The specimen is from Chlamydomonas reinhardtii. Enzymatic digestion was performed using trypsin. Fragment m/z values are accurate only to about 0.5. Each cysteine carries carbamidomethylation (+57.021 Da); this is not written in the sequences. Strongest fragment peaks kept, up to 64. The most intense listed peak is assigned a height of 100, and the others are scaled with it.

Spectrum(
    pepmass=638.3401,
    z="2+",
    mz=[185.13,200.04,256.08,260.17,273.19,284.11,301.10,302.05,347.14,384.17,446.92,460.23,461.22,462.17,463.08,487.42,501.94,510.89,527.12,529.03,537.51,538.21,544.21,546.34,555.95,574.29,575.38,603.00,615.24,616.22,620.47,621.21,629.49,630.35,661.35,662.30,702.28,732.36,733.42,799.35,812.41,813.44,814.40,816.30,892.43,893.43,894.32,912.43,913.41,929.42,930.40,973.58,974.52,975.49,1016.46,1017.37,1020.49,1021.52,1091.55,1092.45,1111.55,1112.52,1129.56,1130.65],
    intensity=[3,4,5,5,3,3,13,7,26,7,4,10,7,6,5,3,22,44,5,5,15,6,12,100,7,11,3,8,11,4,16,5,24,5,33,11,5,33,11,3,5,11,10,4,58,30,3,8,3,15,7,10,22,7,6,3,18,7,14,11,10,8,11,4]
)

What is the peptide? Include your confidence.
ALAQCASNLSIK, 0.99

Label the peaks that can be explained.
- 260.17: y2+
- 347.14: y3+
- 460.23: y4+
- 574.29: y5+
- 661.35: y6+
- 732.36: y7+
- 892.43: y8+
- 1020.49: y9+
- 510.89: y9++
- 1091.55: y10+
- 546.34: y10++
- 603.00: y11++
- 185.13: b2+
- 256.08: b3+
- 384.17: b4+
- 544.21: b5+
- 615.24: b6+
- 702.28: b7+
- 816.30: b8+
- 929.42: b9+
- 1016.46: b10+
- 1129.56: b11+
- 501.94: y9-H2O++
- 527.12: b5-NH3+
- 799.35: b8-NH3+
- 912.43: b9-NH3+
- 1111.55: b11-H2O+
- 629.49: precursor-H2O++
- 575.38: y5+ M+1
- 616.22: b6+ M+1
- 662.30: y6+ M+1
- 733.42: y7+ M+1
- 893.43: y8+ M+1
- 913.41: b9-NH3+ M+1
- 930.40: b9+ M+1
- 1017.37: b10+ M+1
- 1021.52: y9+ M+1
- 1092.45: y10+ M+1
- 1130.65: b11+ M+1

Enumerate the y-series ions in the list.
y2, y3, y4, y5, y6, y7, y8, y9, y10 and y11.

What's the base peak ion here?
The peak at m/z 546.34 is the ion y10++, which here means the last 10 residues (AQCASNLSIK), charge 2+.

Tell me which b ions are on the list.
b2, b3, b4, b5, b6, b7, b8, b9, b10 and b11.

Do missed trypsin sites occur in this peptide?
Missed cleavages: none.